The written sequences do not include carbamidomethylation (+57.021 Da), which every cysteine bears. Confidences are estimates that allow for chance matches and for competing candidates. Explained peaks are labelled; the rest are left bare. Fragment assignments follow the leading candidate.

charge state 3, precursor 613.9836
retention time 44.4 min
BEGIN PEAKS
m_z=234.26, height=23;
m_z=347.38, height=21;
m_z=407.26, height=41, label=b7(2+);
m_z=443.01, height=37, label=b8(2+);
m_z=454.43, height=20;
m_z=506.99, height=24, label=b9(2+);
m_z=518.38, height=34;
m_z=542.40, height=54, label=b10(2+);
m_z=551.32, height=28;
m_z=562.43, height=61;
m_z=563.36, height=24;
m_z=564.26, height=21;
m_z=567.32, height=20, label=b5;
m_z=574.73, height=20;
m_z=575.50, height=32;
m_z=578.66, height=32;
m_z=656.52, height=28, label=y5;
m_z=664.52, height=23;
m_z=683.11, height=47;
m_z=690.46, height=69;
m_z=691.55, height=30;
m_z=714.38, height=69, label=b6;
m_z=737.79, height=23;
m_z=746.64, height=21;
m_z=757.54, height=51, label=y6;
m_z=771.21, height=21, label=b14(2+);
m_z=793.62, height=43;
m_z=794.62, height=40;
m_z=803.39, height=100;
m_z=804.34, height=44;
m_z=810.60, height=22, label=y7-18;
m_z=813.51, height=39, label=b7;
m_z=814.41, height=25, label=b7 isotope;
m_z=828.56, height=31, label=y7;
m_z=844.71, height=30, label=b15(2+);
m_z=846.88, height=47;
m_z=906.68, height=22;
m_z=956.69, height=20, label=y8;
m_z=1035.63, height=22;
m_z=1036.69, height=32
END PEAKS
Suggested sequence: HSLDNFVAQATDLQFK[Label:13C(6)] [99%]
Formula: C76[13C]6H124N22O26; Calculated monoisotopic mass: 1838.9258 Da; Error: +1.7 ppm; Matched intensity: 37%; Bond coverage: 9 of 15; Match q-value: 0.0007; Species: Saccharomyces cerevisiae; Observed mass: 1838.929 Da; Order taken from the database: H1-N5, D12-Q14

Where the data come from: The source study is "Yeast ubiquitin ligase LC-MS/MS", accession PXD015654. The sample under study is from Saccharomyces cerevisiae. SILAC light/heavy Lys/Arg cultures mixed 1:1, glass-bead lysis under denaturing conditions, Ni-NTA enrichment of ubiquitin conjugates, 10% SDS-PAGE gel slices, in-gel trypsin digestion; LC-MS/MS on LTQ Orbitrap Velos. The sample: material: cells; medium: synthetic complete medium (SILAC light/heavy); time: early logarithmic phase. The proteins underwent trypsin digestion. Instrument and fragmentation method: LTQ Orbitrap Velos, CID. The fragment scans are low resolution (about ±0.5 m/z).